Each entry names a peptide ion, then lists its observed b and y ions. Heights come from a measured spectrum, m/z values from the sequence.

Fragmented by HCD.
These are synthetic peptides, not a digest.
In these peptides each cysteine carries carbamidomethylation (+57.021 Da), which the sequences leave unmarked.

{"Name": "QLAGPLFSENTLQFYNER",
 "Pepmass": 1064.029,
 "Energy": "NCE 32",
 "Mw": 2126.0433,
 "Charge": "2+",
 "mz": [175.119, 242.150, 304.162, 313.187, 370.208, 418.204, 467.261, 580.345, 581.268, 727.414, 728.336, 856.395, 879.428, 907.939, 943.458, 943.488, 969.479, 1070.526, 1184.569, 1271.663, 1313.612, 1400.644, 1547.713, 1660.797, 1757.849, 1814.871, 1885.908],
 "y": [23, 36, 10, 30, 11, 29, 3, 4, 38, 3, 56, 44, 8, 3, 3, 3, 24, 25, 37, 1, 33, 100, 54, 7, 19, 20, 15],
 "ion": ["y1", "b2", "y2", "b3", "b4", "y3", "b5", "b6", "y4", "b7", "y5", "y6", "y14 2+", "y15 2+", "y16 2+", "b9", "y7", "y8", "y9", "b12", "y10", "y11", "y12", "y13", "y14", "y15", "y16"]}

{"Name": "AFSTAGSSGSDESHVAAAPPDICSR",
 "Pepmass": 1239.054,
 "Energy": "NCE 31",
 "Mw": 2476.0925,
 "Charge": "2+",
 "mz": [175.119, 219.113, 262.151, 306.145, 407.193, 422.182, 478.230, 535.266, 622.283, 650.293, 709.315, 746.321, 747.345, 817.358, 844.398, 856.389, 884.900, 915.435, 928.416, 968.396, 971.924, 971.932, 986.472, 1000.442, 1035.961, 1057.510, 1086.485, 1097.438, 1130.001, 1156.578, 1184.470, 1293.637, 1321.529, 1380.669, 1420.598, 1491.635, 1509.711, 1562.672, 1624.738, 1633.709, 1711.770, 1730.762, 1768.792, 1855.824, 1999.877],
 "y": [7, 2, 2, 1, 1, 4, 1, 21, 1, 3, 1, 1, 8, 1, 100, 1, 1, 22, 2, 2, 1, 1, 14, 3, 2, 27, 2, 1, 2, 9, 1, 7, 9, 5, 11, 7, 3, 10, 1, 20, 1, 1, 2, 1, 1],
 "ion": ["y1", "b2", "y2", "b3", "b4", "y3", "b5", "y4", "b7", "y5", "b8", "b16 2+", "y6", "b18 2+", "y7", "y16 2+", "y17 2+", "y8", "y18 2+", "b11", "b21 2+", "y19 2+", "y9", "y20 2+", "y21 2+", "y10", "y22 2+", "b12", "y23 2+", "y11", "b13", "y12", "b14", "y13", "b15", "b16", "y14", "b17", "y15", "b18", "y16", "b19", "y17", "y18", "y20"]}

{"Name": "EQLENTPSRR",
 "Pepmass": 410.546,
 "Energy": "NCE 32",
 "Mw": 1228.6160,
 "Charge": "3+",
 "mz": [175.119, 258.108, 258.156, 308.680, 365.701, 371.193, 418.252, 430.223, 486.765, 515.305, 550.794, 616.353, 730.395],
 "y": [18, 4, 16, 14, 45, 2, 1, 75, 100, 10, 5, 2, 2],
 "ion": ["y1", "b2", "y4 2+", "y5 2+", "y6 2+", "b3", "y3", "y7 2+", "y8 2+", "y4", "y9 2+", "y5", "y6"]}

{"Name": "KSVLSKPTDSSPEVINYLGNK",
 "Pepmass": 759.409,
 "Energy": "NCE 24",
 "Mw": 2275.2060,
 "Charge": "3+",
 "mz": [147.113, 216.134, 261.156, 315.203, 318.177, 428.287, 431.261, 460.764, 478.774, 515.319, 522.290, 565.806, 573.811, 594.325, 614.333, 617.327, 643.414, 660.843, 678.854, 708.367, 728.388, 784.930, 817.407, 821.452, 841.952, 881.455, 920.520, 923.483, 924.971, 956.541, 980.025, 981.513, 1008.536, 1031.047, 1043.573, 1049.563, 1065.557, 1074.563, 1130.605, 1146.615, 1233.647, 1320.679, 1435.706, 1633.807],
 "y": [4, 11, 3, 4, 16, 15, 8, 2, 10, 9, 3, 34, 100, 8, 6, 7, 11, 2, 29, 30, 31, 14, 15, 33, 10, 5, 19, 7, 10, 3, 8, 9, 2, 13, 3, 10, 6, 47, 36, 53, 5, 6, 2, 6],
 "ion": ["y1", "b2", "y2", "b3", "y3", "b4", "y4", "y8 2+", "b9 2+", "b5", "b10 2+", "b11 2+", "y10 2+", "y5", "b12 2+", "y11 2+", "b6", "y12 2+", "b13 2+", "y6", "b14 2+", "b15 2+", "y15 2+", "y7", "b16 2+", "y16 2+", "y8", "b17 2+", "y17 2+", "b9", "b18 2+", "y18 2+", "b19 2+", "y19 2+", "b10", "y9", "b20 2+", "y20 2+", "b11", "y10", "y11", "y12", "y13", "y15"]}

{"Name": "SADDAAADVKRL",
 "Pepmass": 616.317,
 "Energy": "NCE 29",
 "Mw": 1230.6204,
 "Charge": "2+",
 "mz": [132.102, 159.076, 274.103, 288.203, 351.219, 386.737, 389.130, 416.298, 422.256, 460.167, 479.769, 515.366, 531.205, 537.283, 550.770, 572.801, 602.242, 630.393, 701.430, 717.269, 772.468, 816.337, 843.505, 944.432, 958.532, 1073.559, 1144.596],
 "y": [1, 49, 35, 16, 4, 8, 36, 15, 30, 27, 36, 35, 17, 82, 16, 21, 6, 49, 95, 7, 100, 2, 44, 1, 25, 37, 1],
 "ion": ["y1", "b2", "b3", "y2", "y6 2+", "y7 2+", "b4", "y3", "y8 2+", "b5", "y9 2+", "y4", "b6", "y10 2+", "b11 2+", "y11 2+", "b7", "y5", "y6", "b8", "y7", "b9", "y8", "b10", "y9", "y10", "y11"]}

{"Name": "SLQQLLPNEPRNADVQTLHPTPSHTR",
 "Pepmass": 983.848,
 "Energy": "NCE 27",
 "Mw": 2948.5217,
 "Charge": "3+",
 "mz": [175.119, 329.182, 457.241, 466.738, 570.325, 683.409, 687.368, 795.411, 932.470, 952.995, 963.998, 1078.066, 1134.067, 1146.601, 1190.609, 1247.151, 1311.181, 1576.808],
 "y": [8, 7, 9, 12, 17, 17, 14, 81, 17, 8, 21, 28, 100, 6, 34, 24, 8, 10],
 "ion": ["y1", "b3", "b4", "y8 2+", "b5", "b6", "y12 2+", "y7", "y8", "b17 2+", "y17 2+", "b19 2+", "y20 2+", "y10", "y21 2+", "y22 2+", "y23 2+", "b14"]}

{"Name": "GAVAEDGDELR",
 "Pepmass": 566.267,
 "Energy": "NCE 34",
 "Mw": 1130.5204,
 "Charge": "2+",
 "mz": [129.066, 175.119, 228.134, 288.203, 299.171, 417.246, 428.214, 452.704, 532.273, 543.241, 589.294, 704.321, 833.364, 904.401, 1003.469],
 "y": [7, 14, 42, 18, 6, 20, 1, 1, 3, 1, 49, 50, 60, 100, 7],
 "ion": ["b2", "y1", "b3", "y2", "b4", "y3", "b5", "y8 2+", "y4", "b6", "y5", "y6", "y7", "y8", "y9"]}

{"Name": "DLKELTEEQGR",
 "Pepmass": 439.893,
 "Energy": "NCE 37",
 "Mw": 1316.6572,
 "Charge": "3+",
 "mz": [175.119, 180.603, 229.118, 232.140, 350.697, 357.213, 360.199, 486.256, 489.242, 599.340, 618.284, 700.388, 719.332, 832.416, 961.458],
 "y": [62, 2, 11, 66, 1, 12, 100, 56, 90, 20, 63, 4, 14, 11, 6],
 "ion": ["y1", "y3 2+", "b2", "y2", "b6 2+", "b3", "y3", "b4", "y4", "b5", "y5", "b6", "y6", "y7", "y8"]}

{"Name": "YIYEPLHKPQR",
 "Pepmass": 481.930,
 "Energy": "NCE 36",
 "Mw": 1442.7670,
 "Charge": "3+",
 "mz": [175.119, 277.155, 303.178, 333.196, 389.738, 400.230, 438.264, 502.785, 528.325, 584.317, 640.859, 665.384, 778.468, 875.521, 1004.564, 1167.627],
 "y": [25, 18, 2, 69, 14, 100, 95, 3, 65, 12, 2, 67, 19, 78, 6, 1],
 "ion": ["y1", "b2", "y2", "y5 2+", "y6 2+", "y3", "y7 2+", "y8 2+", "y4", "y9 2+", "y10 2+", "y5", "y6", "y7", "y8", "y9"]}

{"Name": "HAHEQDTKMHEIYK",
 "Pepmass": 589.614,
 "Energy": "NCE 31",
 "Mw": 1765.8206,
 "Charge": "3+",
 "mz": [147.113, 209.103, 302.135, 310.176, 359.649, 410.173, 410.705, 423.260, 474.752, 475.205, 525.276, 539.740, 552.303, 608.270, 646.819, 672.791, 689.362, 711.340, 718.290, 729.333, 779.870, 810.865, 815.388, 819.338, 820.402],
 "y": [51, 100, 7, 54, 22, 5, 6, 9, 9, 19, 91, 6, 8, 15, 9, 28, 30, 9, 66, 56, 93, 28, 50, 10, 50],
 "ion": ["y1", "b2", "b5 2+", "y2", "b6 2+", "b7 2+", "y6 2+", "y3", "y7 2+", "b4", "y8 2+", "b9 2+", "y4", "b10 2+", "y10 2+", "b11 2+", "y5", "y11 2+", "b6", "b12 2+", "y12 2+", "b13 2+", "y13 2+", "b7", "y6"]}

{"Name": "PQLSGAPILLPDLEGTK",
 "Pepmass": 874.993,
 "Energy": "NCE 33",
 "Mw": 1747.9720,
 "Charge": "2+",
 "mz": [147.113, 226.119, 305.182, 339.203, 426.235, 434.225, 547.309, 554.293, 598.350, 651.346, 759.388, 764.430, 872.472, 985.556, 1195.693, 1323.752, 1410.784, 1523.868],
 "y": [12, 100, 11, 34, 14, 4, 12, 20, 3, 4, 83, 5, 20, 20, 61, 7, 12, 11],
 "ion": ["y1", "b2", "y3", "b3", "b4", "y4", "y5", "b6", "y11 2+", "b7", "y7", "b8", "y8", "y9", "y11", "y13", "y14", "y15"]}

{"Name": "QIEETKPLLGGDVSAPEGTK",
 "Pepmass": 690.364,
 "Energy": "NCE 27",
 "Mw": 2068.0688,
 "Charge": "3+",
 "mz": [147.113, 242.150, 248.160, 266.142, 305.182, 371.193, 394.711, 434.225, 500.235, 509.246, 531.277, 565.788, 601.283, 602.314, 641.338, 670.856, 689.346, 690.872, 734.904, 785.428, 788.415, 849.949, 903.442, 911.465, 914.470, 939.515, 960.463, 971.012, 1017.485, 1052.599, 1130.569, 1243.653, 1281.668, 1340.706],
 "y": [3, 13, 1, 2, 7, 2, 3, 1, 2, 1, 29, 3, 2, 19, 3, 11, 83, 100, 10, 15, 15, 13, 8, 2, 52, 2, 11, 6, 36, 1, 7, 1, 1, 9],
 "ion": ["y1", "b2", "y2", "y5 2+", "y3", "b3", "y8 2+", "y4", "b4", "y11 2+", "y5", "y12 2+", "b5", "y6", "b12 2+", "y14 2+", "y7", "b13 2+", "y15 2+", "y16 2+", "y8", "y17 2+", "y9", "b18 2+", "y18 2+", "b8", "y10", "y19 2+", "y11", "b9", "y12", "y13", "b12", "y14"]}